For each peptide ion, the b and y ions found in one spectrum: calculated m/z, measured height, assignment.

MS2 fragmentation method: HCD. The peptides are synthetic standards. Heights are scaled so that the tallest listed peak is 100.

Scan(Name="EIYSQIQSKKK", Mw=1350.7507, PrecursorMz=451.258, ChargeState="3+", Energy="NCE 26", peakList=[(147.113,12,"y1"),(243.134,58,"b2"),(275.208,6,"y2"),(406.197,1,"b3"),(430.272,3,"y7++"),(473.788,19,"y8++"),(490.335,7,"y4"),(555.319,100,"y9++"),(618.393,8,"y5"),(731.477,6,"y6"),(859.536,1,"y7"),(946.568,3,"y8")])

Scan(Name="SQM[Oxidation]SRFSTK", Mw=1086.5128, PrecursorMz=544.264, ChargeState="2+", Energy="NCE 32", peakList=[(147.113,100,"y1"),(216.098,84,"b2"),(248.160,27,"y2"),(335.193,9,"y3"),(436.718,16,"y7++"),(482.261,14,"y4"),(500.748,23,"y8++"),(606.266,10,"b5"),(638.362,9,"y5"),(725.394,40,"y6"),(753.335,8,"b6"),(840.367,25,"b7"),(872.429,75,"y7"),(941.415,41,"b8")])

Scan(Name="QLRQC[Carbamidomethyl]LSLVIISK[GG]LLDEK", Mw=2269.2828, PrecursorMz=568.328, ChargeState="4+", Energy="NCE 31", peakList=[(147.113,31,"y1"),(242.150,15,"b2"),(263.658,8,"b4++"),(276.155,57,"y2"),(343.674,12,"b5++"),(391.182,51,"y3"),(430.248,14,"y6++"),(443.732,25,"b7++"),(473.764,25,"y7++"),(500.274,50,"b8++"),(504.266,52,"y4"),(526.310,11,"b4"),(530.306,44,"y8++"),(549.808,46,"b9++"),(586.848,28,"y9++"),(617.350,66,"y5"),(636.382,15,"y10++"),(686.340,18,"b5"),(692.924,10,"y11++"),(736.440,25,"y12++"),(859.488,39,"y6"),(946.520,100,"y7"),(999.540,21,"b8"),(1059.604,63,"y8"),(1098.609,18,"b9"),(1172.688,24,"y9"),(1271.757,12,"y10")])

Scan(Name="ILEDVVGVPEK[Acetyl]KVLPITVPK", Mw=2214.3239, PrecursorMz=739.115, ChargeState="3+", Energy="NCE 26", peakList=[(147.113,6,"y1"),(227.175,35,"b2"),(244.166,25,"y2"),(356.218,4,"b3"),(471.245,6,"b4"),(570.313,13,"b5"),(654.419,13,"y6"),(669.382,5,"b6"),(695.937,62,"y12++"),(745.471,6,"y13++"),(773.982,67,"y14++"),(823.516,77,"y15++"),(873.050,16,"y16++"),(930.564,42,"y17++"),(995.085,100,"y18++"),(1051.627,14,"y19++"),(1390.867,24,"y12")])

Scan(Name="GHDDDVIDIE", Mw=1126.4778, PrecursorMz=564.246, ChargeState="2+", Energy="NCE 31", peakList=[(148.060,59,"y1"),(195.088,7,"b2"),(261.145,29,"y2"),(310.115,6,"b3"),(320.122,1,"b6++"),(376.171,3,"y3"),(376.664,5,"b7++"),(425.142,5,"b4"),(434.178,5,"b8++"),(489.255,1,"y4"),(540.168,17,"b5"),(588.324,1,"y5"),(639.237,78,"b6"),(752.321,24,"b7"),(867.348,100,"b8"),(980.432,10,"b9")])

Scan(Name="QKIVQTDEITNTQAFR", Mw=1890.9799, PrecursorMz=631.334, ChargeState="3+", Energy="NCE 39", peakList=[(175.119,55,"y1"),(257.161,9,"b2"),(322.187,16,"y2"),(370.245,23,"b3"),(393.224,28,"y3"),(407.227,5,"b7++"),(469.313,6,"b4"),(521.283,23,"y4"),(622.331,47,"y5"),(736.374,57,"y6"),(813.446,11,"b7"),(837.421,100,"y7"),(942.489,12,"b8"),(950.505,14,"y8"),(1079.548,8,"y9"),(1194.575,4,"y10"),(1295.623,4,"y11")])

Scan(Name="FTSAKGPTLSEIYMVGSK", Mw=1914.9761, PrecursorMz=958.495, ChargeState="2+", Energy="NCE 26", peakList=[(291.166,20,"y3"),(535.287,20,"b5"),(592.309,20,"b6"),(755.403,40,"y14++"),(834.437,40,"y16++"),(1324.682,40,"y12"),(1381.703,100,"y13")])